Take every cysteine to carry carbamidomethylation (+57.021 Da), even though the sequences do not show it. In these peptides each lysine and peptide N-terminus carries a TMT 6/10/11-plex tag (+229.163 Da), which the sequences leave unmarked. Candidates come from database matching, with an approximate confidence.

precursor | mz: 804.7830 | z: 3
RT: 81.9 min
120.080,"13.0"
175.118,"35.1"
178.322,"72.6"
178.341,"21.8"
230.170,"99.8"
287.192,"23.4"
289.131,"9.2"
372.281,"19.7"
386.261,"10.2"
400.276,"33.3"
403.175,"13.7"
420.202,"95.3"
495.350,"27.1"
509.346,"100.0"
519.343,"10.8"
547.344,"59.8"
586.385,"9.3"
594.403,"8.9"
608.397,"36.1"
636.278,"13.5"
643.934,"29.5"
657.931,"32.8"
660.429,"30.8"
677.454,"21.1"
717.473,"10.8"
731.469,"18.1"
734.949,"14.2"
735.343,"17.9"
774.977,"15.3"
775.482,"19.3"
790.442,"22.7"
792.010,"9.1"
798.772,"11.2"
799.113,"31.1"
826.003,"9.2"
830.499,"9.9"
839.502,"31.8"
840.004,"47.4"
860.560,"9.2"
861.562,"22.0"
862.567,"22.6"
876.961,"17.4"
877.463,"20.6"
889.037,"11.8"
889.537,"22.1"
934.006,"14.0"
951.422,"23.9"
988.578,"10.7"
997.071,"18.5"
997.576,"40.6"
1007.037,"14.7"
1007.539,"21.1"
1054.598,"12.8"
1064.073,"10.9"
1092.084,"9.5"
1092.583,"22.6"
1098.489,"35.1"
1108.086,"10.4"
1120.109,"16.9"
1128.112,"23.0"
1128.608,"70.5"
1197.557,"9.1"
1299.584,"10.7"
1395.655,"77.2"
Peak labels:
immonium F: 120.080
y1: 175.118
cleaved tag: 230.170
b1: 287.192
y2-NH3: 289.131
a2: 372.281
b2: 400.276
y3-NH3: 403.175
y3: 420.202
b5++: 509.346
b3: 547.344
b7++: 608.397
y5: 636.278
b8++: 657.931
b4: 660.429
b9++: 731.469
y6: 735.343
b10++: 774.977
b10++ M+1: 775.482
precursor-NH3+++: 799.113
b11-H2O++: 830.499
b11++: 839.502
b11++ M+1: 840.004
y13++: 876.961
y13++ M+1: 877.463
b12++: 889.037
b12++ M+1: 889.537
y8: 951.422
b14++: 997.071
b14++ M+1: 997.576
y15++: 1007.037
y15++ M+1: 1007.539
y9: 1098.489
y10: 1197.557
y12: 1395.655
Likeliest peptide: GLFIKPTVFSEVTDNMR, 99%
Mods: only the fixed ones | Elemental formula: C104[13C]8H180N24[15N]2O30S | Mass error: -0.7 ppm | Explained intensity: 67% | Protein match: Retinaldehyde dehydrogenase 3 (ALDH1A3, P47895)

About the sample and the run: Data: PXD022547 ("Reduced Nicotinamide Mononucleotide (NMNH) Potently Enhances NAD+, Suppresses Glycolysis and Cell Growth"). Origin (species): Homo sapiens. Sample conditions: material: cultured cells. Cleavage enzyme: trypsin. Note that the data were acquired on Orbitrap Fusion Lumos with HCD fragmentation.